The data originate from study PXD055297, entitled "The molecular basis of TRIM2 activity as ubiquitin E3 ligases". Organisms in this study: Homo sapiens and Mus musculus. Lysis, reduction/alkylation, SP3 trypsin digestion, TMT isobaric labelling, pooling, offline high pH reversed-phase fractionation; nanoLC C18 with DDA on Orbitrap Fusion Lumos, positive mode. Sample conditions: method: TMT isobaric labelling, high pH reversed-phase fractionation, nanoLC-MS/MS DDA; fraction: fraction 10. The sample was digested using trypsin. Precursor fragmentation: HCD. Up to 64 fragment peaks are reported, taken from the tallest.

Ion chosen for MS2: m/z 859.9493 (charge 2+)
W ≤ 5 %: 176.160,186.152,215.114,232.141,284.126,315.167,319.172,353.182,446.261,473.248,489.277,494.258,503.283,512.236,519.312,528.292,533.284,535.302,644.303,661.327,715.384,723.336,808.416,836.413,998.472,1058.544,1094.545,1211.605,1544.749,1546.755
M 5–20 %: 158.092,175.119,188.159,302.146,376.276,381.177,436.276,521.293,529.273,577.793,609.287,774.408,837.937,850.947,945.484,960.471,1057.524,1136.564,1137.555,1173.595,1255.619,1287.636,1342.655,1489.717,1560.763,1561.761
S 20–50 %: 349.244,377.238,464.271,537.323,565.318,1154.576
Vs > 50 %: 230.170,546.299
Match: [TMT6plex]-FSTPPGELDGGISGR
Conf.: 99%
Modified residues: a TMT 6/10/11-plex tag on the N-terminus | Elemental formula: C72[13C]4H120N19[15N]O25 | Theoretical neutral mass: 1717.8838 Da | Cleavages seen: 13 of 14 | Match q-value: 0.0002 | Residues the ladder does not order: G6-E7
Peaks accounted for: 158.092 is y1-NH3, 175.119 is y1, 215.114 is y2-NH3, 230.170 is whole tag, 232.141 is y2, 302.146 is y3-NH3, 315.167 is int GGIS, 319.172 is y3, 349.244 is a1, 353.182 is int TPPG, 377.238 is b1, 381.177 is int PPGE, 436.276 is a2, 446.261 is b2-H2O, 464.271 is b2, 489.277 is y5, 494.258 is int PPGEL, 512.236 is int PGELD, 528.292 is y6-H2O, 537.323 is a3, 546.299 is y6, 565.318 is b3, 577.793 is y12++, 609.287 is int PPGELD, 644.303 is y7-NH3, 661.327 is y7, 774.408 is y8, 850.947 is p-H2O++, 945.484 is b7, 960.471 is y10, 1057.524 is y11, 1136.564 is y12-H2O, 1137.555 is y12-NH3, 1154.576 is y12, 1173.595 is b9, 1255.619 is y13, 1287.636 is b11, 1342.655 is y14